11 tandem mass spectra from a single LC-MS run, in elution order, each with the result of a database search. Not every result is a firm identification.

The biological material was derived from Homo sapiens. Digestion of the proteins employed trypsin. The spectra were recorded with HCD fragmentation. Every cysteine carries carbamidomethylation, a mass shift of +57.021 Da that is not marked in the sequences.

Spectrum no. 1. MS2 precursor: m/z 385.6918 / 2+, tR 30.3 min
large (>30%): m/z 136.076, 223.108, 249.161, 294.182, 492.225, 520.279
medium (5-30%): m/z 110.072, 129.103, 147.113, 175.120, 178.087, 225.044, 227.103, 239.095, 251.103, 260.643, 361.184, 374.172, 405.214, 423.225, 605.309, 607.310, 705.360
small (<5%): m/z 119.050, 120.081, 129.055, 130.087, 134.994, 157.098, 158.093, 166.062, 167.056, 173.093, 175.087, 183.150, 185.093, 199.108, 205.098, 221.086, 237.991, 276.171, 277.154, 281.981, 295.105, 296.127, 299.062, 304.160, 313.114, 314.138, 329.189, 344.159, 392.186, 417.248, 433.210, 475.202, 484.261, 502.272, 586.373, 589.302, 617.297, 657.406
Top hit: YSPEFK
How sure: 99%
Precursor error: +5.7 ppm; Cleavages seen: 5 of 5
Fragment ions: y1+ (147.113); y2+ (294.182); y3+ (423.225); y4+ (520.279); y4++ (260.643); y5+ (607.310); y5++ (304.160); b2+ (251.103); y1-H2O+ (129.103); y1-NH3+ (130.087); y2-H2O+ (276.171); y2-NH3+ (277.154); y3-H2O+ (405.214); y4-H2O+ (502.272); y5-H2O+ (589.302); a2+ (223.108); internal-SP-CO (157.098); internal-SP (185.093); internal-PE-CO (199.108); internal-PE (227.103); internal-SPE-H2O (296.127); internal-SPE (314.138); internal-PEF (374.172); Imm-F (120.081); Imm-Y (136.076)

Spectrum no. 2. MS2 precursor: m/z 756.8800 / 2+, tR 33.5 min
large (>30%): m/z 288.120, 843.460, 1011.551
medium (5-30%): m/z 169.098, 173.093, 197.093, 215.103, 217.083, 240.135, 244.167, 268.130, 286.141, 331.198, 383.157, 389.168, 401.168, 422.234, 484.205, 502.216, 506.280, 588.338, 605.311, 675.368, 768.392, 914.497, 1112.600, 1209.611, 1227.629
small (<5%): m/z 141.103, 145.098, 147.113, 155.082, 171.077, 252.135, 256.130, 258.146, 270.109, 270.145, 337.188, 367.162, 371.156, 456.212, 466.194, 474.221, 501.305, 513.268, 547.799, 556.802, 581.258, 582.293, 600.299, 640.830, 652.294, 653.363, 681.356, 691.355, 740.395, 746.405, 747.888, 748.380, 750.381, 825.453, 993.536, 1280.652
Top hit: (ac)-ATADTPAPASSGLSPK
How sure: 90%
Precursor error: -0.9 ppm; Cleavages seen: 13 of 15; From protein: Zinc finger C3H1 domain-containing protein (ZFC3H1, O60293)
Fragment ions: y1+ (147.113); y2+ (244.167); y3+ (331.198); y5+ (501.305); y6+ (588.338); y7+ (675.368); y8+ (746.405); y9+ (843.460); y9++ (422.234); y10+ (914.497); y11+ (1011.551); y11++ (506.280); y12+ (1112.600); y12++ (556.802); y13+ (1227.629); b2+ (215.103); b3+ (286.141); b4+ (401.168); b5+ (502.216); y9-H2O+ (825.453); y11-H2O+ (993.536); y12-H2O++ (547.799); y13-H2O+ (1209.611); y13-H2O++ (605.311); y14-H2O+ (1280.652); y14-H2O++ (640.830); y15-H2O++ (691.355); b2-H2O+ (197.093); b3-H2O+ (268.130); b4-H2O+ (383.157); b5-H2O+ (484.205); b6-H2O+ (581.258); b7-H2O+ (652.294); a3+ (258.146); a5+ (474.221); internal-PA-CO (141.103); internal-TA-CO (145.098); internal-TA-H2O (155.082); internal-PA (169.098); internal-TA (173.093); internal-DT (217.083); internal-APA (240.135); internal-TPA-H2O (252.135); internal-PAS (256.130); internal-TAD-H2O (270.109); internal-TPA (270.145); internal-TAD (288.120); internal-PAPA (337.188); internal-TADT (389.168); internal-PASSGL (513.268)

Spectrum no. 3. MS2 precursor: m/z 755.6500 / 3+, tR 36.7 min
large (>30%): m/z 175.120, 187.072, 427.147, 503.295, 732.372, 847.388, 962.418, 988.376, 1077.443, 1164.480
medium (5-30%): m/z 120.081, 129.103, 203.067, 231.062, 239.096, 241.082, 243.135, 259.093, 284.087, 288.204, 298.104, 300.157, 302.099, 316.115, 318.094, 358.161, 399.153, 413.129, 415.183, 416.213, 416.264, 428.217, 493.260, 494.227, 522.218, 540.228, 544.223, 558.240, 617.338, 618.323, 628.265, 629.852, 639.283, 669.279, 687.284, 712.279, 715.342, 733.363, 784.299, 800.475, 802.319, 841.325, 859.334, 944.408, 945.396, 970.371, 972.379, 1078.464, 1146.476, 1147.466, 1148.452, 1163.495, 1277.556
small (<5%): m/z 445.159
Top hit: EEGELEDGEISDDDNN(deam)SQIR
How sure: 60%
Lower-ranked matches: EEGELEDGEISDDDN(deam)NSQIR, 40%
The doubt is over which residue is modified.
From protein: Zinc finger C3H1 domain-containing protein (ZFC3H1, O60293)
Fragment ions (best match): y1+ (175.120); y2+ (288.204); y3+ (416.264); y4+ (503.295); y5+ (618.323); y6+ (732.372); y7+ (847.388); y8+ (962.418); y9+ (1077.443); y10+ (1164.480); y11+ (1277.556); y11++ (639.283); b2+ (259.093); b3+ (316.115); b4+ (445.159); b5+ (558.240); b6+ (687.284); b7+ (802.319); b8+ (859.334); b9+ (988.376); y6-NH3+ (715.342); y8-H2O+ (944.408); y8-NH3+ (945.396); y10-H2O+ (1146.476); y10-NH3+ (1147.466); b2-H2O+ (241.082); b3-H2O+ (298.104); b4-H2O+ (427.147); b5-H2O+ (540.228); b6-H2O+ (669.279); b7-H2O+ (784.299); b8-H2O+ (841.325); b9-H2O+ (970.371); internal-EG (187.072); internal-SD (203.067); internal-DD (231.062); internal-EL (243.135); internal-EDG-H2O (284.087); internal-GEL (300.157); internal-EDG (302.099); internal-SDD (318.094); internal-LED (358.161); internal-LEDG (415.183)

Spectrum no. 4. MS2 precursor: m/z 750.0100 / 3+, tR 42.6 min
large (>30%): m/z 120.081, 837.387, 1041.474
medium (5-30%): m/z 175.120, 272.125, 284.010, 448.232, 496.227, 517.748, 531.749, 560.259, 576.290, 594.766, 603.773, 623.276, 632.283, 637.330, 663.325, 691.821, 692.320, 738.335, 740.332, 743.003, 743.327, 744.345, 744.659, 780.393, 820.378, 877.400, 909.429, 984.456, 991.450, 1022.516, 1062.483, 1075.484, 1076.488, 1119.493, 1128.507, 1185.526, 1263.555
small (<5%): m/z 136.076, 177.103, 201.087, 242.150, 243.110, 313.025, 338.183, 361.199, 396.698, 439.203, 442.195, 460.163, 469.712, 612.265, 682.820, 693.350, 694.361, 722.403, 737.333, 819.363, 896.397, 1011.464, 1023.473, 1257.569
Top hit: (carb)-PGCRPPLGGGAGSGFSSSQSWR
How sure: 90%
Precursor error: -7.0 ppm; Cleavages seen: 10 of 21; From protein: Zinc finger C3H1 domain-containing protein (ZFC3H1, O60293)
Fragment ions: y1+ (175.120); y2+ (361.199); y3+ (448.232); y4+ (576.290); y5+ (663.325); y7+ (837.387); y8+ (984.456); y9+ (1041.474); y10+ (1128.507); y11+ (1185.526); y9-H2O+ (1023.473); parent-NH3+++ (744.345); internal-GGGA (243.110); Imm-F (120.081)

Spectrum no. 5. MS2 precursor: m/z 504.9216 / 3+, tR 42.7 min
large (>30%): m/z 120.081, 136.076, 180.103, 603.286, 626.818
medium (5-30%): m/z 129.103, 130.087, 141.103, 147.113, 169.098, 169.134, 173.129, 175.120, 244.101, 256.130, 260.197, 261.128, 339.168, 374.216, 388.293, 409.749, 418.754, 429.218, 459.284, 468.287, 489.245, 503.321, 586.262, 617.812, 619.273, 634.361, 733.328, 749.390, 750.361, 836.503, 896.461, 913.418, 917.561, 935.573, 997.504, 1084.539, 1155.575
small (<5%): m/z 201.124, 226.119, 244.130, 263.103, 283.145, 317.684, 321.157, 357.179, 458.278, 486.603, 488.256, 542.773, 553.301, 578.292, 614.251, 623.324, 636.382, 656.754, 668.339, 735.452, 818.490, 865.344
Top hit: IM(ox)PASTFDMDKLK
How sure: 99%
Precursor error: +4.3 ppm; Cleavages seen: 11 of 12; From protein: Carnosine N-methyltransferase (CARNMT1, Q8N4J0)
Fragment ions: y1+ (147.113); y2+ (260.197); y3+ (388.293); y4+ (503.321); y5+ (634.361); y5++ (317.684); y6+ (749.390); y7+ (896.461); y8+ (997.504); y9+ (1084.539); y9++ (542.773); y10+ (1155.575); y10++ (578.292); y11++ (626.818); b2+ (261.128); b4+ (429.218); y1-H2O+ (129.103); y1-NH3+ (130.087); y11-H2O++ (617.812); b6-CH4SO+ (553.301); internal-PAS (256.130); internal-PAST (357.179); internal-MDKL (488.256); internal-PASTFD (619.273); Imm-F (120.081)

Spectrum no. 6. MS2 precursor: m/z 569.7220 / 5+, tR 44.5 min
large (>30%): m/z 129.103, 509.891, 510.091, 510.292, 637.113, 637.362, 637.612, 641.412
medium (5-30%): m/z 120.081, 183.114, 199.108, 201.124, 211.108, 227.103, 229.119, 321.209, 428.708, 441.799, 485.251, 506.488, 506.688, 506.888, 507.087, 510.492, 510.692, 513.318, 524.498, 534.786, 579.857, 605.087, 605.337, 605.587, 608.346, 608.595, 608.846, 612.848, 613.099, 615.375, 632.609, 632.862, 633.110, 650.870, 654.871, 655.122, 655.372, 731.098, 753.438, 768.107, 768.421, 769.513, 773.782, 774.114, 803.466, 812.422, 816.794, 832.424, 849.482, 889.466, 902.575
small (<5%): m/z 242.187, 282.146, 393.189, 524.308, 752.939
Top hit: EVAPEEKTQVKTFQAFELKPLRQK
How sure: 90%
Precursor error: +6.7 ppm; Cleavages seen: 11 of 23; From protein: Zinc finger C3H1 domain-containing protein (ZFC3H1, O60293)
Fragment ions: y5+ (641.412); y5++ (321.209); y6+ (769.513); y7++ (441.799); y9++ (579.857); y10++ (615.375); y12++ (752.939); y13++ (803.466); y19+++ (773.782); y20+++ (816.794); y21^5 (509.891); b2+ (229.119); y1-H2O+ (129.103); b2-H2O+ (211.108); b3-H2O+ (282.146); a2+ (201.124); Imm-F (120.081); y21^5 13C (510.091); y21^5 13C2 (510.292); y21^5 13C3 (510.492); y12++ 13C (753.438); y19+++ 13C (774.114)

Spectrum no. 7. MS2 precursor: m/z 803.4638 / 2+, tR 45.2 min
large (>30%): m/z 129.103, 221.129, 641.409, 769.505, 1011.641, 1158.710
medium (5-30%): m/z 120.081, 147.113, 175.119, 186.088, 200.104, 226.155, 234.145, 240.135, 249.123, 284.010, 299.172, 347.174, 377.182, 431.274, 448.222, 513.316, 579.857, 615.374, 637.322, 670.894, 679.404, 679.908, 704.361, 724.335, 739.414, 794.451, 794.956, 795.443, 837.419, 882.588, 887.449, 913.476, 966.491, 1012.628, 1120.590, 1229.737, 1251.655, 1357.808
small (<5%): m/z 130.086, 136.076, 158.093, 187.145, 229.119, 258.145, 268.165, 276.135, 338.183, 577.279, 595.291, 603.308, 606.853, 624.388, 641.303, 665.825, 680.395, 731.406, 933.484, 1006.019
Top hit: TFQAFELKPLRQK
How sure: 99%
Precursor error: +5.7 ppm; Cleavages seen: 9 of 12; From protein: Zinc finger C3H1 domain-containing protein (ZFC3H1, O60293)
Fragment ions: y1+ (147.113); y3+ (431.274); y5+ (641.409); y6+ (769.505); y7+ (882.588); y8+ (1011.641); y9+ (1158.710); y9++ (579.857); y10+ (1229.737); y10++ (615.374); y11+ (1357.808); y11++ (679.404); b2+ (249.123); b3+ (377.182); b4+ (448.222); b5+ (595.291); b6+ (724.335); b7+ (837.419); y1-H2O+ (129.103); y1-NH3+ (130.086); y2-NH3+ (258.145); y5-NH3+ (624.388); y10-NH3++ (606.853); y11-NH3++ (670.894); b5-H2O+ (577.279); a2+ (221.129); parent-H2O++ (794.451); parent-NH3++ (794.956); internal-QA (200.104); internal-KP (226.155); internal-FQ (276.135); internal-FQA (347.174); Imm-F (120.081); y11++ 13C (679.908)

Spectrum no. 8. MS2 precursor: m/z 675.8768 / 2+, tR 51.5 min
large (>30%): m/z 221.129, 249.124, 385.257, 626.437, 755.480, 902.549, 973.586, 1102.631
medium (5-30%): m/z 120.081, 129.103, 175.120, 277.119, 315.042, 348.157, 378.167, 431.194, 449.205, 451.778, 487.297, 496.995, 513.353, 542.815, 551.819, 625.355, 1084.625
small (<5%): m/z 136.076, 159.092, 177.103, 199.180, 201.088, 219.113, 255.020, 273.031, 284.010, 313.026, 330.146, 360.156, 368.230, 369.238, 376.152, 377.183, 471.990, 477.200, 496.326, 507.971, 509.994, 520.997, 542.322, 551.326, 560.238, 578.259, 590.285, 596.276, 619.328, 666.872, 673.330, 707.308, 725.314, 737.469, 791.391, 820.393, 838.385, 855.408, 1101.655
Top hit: TFQ(deam)AFELKPLR
How sure: 99%
Precursor error: +3.5 ppm; Cleavages seen: 9 of 10; From protein: Zinc finger C3H1 domain-containing protein (ZFC3H1, O60293)
Fragment ions: y1+ (175.120); y3+ (385.257); y4+ (513.353); y5+ (626.437); y6+ (755.480); y7+ (902.549); y7++ (451.778); y8+ (973.586); y8++ (487.297); y9+ (1102.631); y9++ (551.819); y10++ (625.355); b2+ (249.124); b3+ (378.167); b4+ (449.205); b5+ (596.276); b6+ (725.314); y3-NH3+ (368.230); y4-NH3+ (496.326); y6-H2O+ (737.469); y6-H2O++ (369.238); y9-H2O+ (1084.625); y9-H2O++ (542.815); b3-H2O+ (360.156); b4-H2O+ (431.194); b5-H2O+ (578.259); b6-H2O+ (707.308); b7-H2O+ (820.393); a2+ (221.129); parent-H2O++ (666.872); internal-Q(deam)A (201.088); internal-AF (219.113); internal-FQ(deam) (277.119); internal-FQ(deam)A (348.157); internal-Q(deam)AFE (477.200); Imm-F (120.081)

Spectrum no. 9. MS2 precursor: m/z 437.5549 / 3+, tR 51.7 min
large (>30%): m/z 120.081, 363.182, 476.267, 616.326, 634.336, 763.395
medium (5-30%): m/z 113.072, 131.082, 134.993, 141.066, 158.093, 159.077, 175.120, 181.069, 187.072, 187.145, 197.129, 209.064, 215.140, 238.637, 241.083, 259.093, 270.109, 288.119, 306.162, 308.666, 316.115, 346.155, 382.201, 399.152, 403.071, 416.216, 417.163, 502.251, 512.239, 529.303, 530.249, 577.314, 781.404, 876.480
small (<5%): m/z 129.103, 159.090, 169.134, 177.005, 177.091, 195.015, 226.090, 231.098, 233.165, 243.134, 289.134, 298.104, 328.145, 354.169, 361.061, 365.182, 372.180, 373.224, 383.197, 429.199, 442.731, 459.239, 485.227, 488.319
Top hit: TGEEIFGTIGMR
How sure: 99%
Precursor error: +7.0 ppm; Cleavages seen: 10 of 11; From protein: Protein arginine N-methyltransferase 1 (PRMT1, Q99873)
Fragment ions: y1+ (175.120); y2+ (306.162); y3+ (363.182); y4+ (476.267); y4++ (238.637); y5+ (577.314); y6+ (634.336); y7+ (781.404); b2+ (159.077); b3+ (288.119); b4+ (417.163); b5+ (530.249); y1-NH3+ (158.093); y2-NH3+ (289.134); y3-NH3+ (346.155); y4-NH3+ (459.239); y6-H2O+ (616.326); y6-H2O++ (308.666); y7-H2O+ (763.395); y7-H2O++ (382.201); y8-H2O+ (876.480); b2-H2O+ (141.066); b3-H2O+ (270.109); b4-H2O+ (399.152); b5-H2O+ (512.239); a2+ (131.082); a5+ (502.251); internal-GE (187.072); internal-TI-CO (187.145); internal-TI-H2O (197.129); internal-TI (215.140); internal-EE-CO (231.098); internal-EE-H2O (241.083); internal-EI (243.134); internal-EE (259.093); internal-GEE-H2O (298.104); internal-GEE (316.115); internal-EEI-H2O (354.169); internal-EEI (372.180); internal-GEEI (429.199); Imm-F (120.081)

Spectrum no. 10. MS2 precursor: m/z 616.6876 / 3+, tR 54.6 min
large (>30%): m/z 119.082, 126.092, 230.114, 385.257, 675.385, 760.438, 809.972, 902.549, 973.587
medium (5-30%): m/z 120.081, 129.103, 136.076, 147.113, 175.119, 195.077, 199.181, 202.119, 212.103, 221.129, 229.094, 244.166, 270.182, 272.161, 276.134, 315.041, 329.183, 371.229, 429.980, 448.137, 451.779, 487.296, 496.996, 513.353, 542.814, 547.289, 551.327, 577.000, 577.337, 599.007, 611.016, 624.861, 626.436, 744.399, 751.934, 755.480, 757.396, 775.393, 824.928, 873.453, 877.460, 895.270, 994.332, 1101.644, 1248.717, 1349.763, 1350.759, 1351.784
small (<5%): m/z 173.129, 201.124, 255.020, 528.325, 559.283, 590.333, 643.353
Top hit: TQVK(ac)TFQAFELKPLR
How sure: 99%
Precursor error: +5.6 ppm; Cleavages seen: 12 of 14; From protein: Zinc finger C3H1 domain-containing protein (ZFC3H1, O60293)
Fragment ions: y1+ (175.119); y3+ (385.257); y4+ (513.353); y5+ (626.436); y6+ (755.480); y7+ (902.549); y7++ (451.779); y8+ (973.587); y8++ (487.296); y9+ (1101.644); y9++ (551.327); y10+ (1248.717); y10++ (624.861); y11+ (1349.763); y11++ (675.385); y12++ (760.438); y13++ (809.972); b2+ (230.114); b3+ (329.183); b9++ (547.289); y9-NH3++ (542.814); b2-H2O+ (212.103); a2+ (202.119); parent-NH3+++ (611.016); internal-K(ac)T-CO (244.166); internal-VK(ac) (270.182); internal-K(ac)T (272.161); internal-FQ (276.134); internal-VK(ac)T (371.229); Imm-F (120.081); Imm-K(ac)-NH3 (126.092); y11+ 13C (1350.759)

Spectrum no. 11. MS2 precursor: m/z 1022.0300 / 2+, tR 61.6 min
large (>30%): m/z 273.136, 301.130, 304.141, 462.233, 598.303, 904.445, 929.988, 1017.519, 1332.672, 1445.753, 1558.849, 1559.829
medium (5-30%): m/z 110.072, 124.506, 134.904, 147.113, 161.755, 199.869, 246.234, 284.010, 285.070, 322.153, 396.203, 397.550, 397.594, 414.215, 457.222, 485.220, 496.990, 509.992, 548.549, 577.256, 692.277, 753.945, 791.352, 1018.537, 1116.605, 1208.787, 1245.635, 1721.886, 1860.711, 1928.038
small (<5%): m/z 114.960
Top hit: SPHYLLSEVILVDDASER
How sure: 99%
Precursor error: +6.6 ppm; Cleavages seen: 13 of 17; From protein: Polypeptide N-acetylgalactosaminyltransferase 13 (GALNT13, Q8IUC8)
Fragment ions: y4+ (462.233); y5+ (577.256); y6+ (692.277); y7+ (791.352); y8+ (904.445); y9+ (1017.519); y10+ (1116.605); y11+ (1245.635); y12+ (1332.672); y13+ (1445.753); y14+ (1558.849); y15+ (1721.886); y16++ (929.988); b3+ (322.153); b4+ (485.220); b5+ (598.303); b3-H2O+ (304.141); a4+ (457.222); internal-HY-CO (273.136); internal-HY (301.130); internal-HYL (414.215); Imm-H (110.072)